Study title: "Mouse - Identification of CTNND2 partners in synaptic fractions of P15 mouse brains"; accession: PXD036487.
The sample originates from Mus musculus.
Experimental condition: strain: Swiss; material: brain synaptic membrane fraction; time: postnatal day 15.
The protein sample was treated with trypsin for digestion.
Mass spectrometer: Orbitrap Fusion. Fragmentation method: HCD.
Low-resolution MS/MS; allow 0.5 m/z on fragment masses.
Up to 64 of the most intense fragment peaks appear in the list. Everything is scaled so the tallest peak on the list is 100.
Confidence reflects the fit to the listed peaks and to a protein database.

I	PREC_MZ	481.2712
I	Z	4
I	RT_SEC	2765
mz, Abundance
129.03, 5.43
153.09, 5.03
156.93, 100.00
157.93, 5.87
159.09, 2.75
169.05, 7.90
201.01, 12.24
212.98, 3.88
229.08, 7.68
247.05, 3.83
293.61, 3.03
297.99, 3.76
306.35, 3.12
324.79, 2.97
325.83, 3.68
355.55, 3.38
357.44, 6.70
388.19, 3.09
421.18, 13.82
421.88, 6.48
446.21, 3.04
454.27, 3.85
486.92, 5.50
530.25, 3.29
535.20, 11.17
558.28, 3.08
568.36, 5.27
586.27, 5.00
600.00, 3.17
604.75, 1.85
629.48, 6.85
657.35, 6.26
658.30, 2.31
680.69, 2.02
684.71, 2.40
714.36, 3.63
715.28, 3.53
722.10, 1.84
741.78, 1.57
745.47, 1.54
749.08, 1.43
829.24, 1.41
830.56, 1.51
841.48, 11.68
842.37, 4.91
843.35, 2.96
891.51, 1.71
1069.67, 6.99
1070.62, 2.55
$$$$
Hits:
#1 SRLQTAPVPMPDLKNVR [99%]
Modified residues: none
Chemical formula: C83H144N26O24S
Theoretical neutral mass: 1921.0568 Da
Precursor error: -0.5 ppm
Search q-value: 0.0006
Peaks accounted for: 156.93: y1-18; 388.19: y3; 421.18: y7^2; 486.92: y8^2; 535.20: y9^2; 568.36: b5-18; 586.27: b5; 629.48: y5; 657.35: b6; 658.30: b6 iso1; 841.48: y7; 842.37: y7 iso1; 1069.67: y9; 1070.62: y9 iso1